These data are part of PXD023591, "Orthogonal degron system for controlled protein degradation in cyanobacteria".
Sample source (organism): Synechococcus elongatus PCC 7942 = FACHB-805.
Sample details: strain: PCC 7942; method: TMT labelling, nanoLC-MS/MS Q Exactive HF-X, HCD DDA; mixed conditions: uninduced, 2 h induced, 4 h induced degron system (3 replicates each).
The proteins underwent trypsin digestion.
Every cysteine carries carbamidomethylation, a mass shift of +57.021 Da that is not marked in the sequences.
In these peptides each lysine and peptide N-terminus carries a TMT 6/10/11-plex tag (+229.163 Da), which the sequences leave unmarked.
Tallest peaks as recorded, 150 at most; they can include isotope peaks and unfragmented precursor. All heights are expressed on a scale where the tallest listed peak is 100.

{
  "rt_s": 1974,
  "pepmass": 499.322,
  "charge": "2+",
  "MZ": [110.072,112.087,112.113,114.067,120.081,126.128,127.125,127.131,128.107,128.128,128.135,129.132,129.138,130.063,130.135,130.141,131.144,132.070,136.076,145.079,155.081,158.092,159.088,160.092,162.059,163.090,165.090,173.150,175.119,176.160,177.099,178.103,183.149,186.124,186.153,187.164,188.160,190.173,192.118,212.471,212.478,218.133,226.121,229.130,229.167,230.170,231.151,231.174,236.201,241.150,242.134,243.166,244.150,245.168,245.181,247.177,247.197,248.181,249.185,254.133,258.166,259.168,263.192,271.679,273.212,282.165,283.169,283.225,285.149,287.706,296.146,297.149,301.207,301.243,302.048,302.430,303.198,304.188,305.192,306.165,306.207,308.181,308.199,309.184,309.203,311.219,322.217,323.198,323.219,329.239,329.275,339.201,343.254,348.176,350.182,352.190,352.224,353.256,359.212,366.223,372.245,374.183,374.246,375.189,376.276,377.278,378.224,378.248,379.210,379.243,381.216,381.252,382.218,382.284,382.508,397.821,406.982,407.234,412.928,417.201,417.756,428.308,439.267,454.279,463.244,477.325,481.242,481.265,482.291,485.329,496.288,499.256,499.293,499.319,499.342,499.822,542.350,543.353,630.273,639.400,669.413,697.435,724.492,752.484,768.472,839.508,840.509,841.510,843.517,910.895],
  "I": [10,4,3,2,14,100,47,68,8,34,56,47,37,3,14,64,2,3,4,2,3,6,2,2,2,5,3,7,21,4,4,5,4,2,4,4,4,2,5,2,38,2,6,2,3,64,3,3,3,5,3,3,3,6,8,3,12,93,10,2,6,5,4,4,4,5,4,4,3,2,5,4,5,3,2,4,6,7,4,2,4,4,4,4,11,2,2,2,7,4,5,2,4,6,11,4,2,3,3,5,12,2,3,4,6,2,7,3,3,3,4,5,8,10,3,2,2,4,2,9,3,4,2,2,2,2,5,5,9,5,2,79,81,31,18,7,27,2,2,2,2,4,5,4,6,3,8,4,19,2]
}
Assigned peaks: 175.119: y1, 697.435: y7, 301.207: b1, 372.245: b2, 485.329: b3, 542.350: b4, 639.400: b5, 752.484: b6, 158.092: y1-NH3, 229.130: y2-NH3, 439.267: y4-NH3, 496.288: y5-NH3, 273.212: a1, 724.492: a6, 499.319: precursor++, 112.087: imm. R-NH3, 230.170: whole tag, 126.128: reporter ion, 127.125: reporter ion, 127.131: reporter ion, 128.128: reporter ion, 128.135: reporter ion, 129.132: reporter ion, 129.138: reporter ion, 130.135: reporter ion, 130.141: reporter ion, 131.144: reporter ion, 231.174: whole tag M+1, 499.822: precursor++ M+1, 543.353: b4 M+1
Interpretation: AAIGPIAR
Certainty: 90%
PTMs: only the fixed ones | Calculated monoisotopic mass: 996.6283 Da | Backbone bonds with an ion: 7 of 7 | Precursor neutral mass: 996.629 Da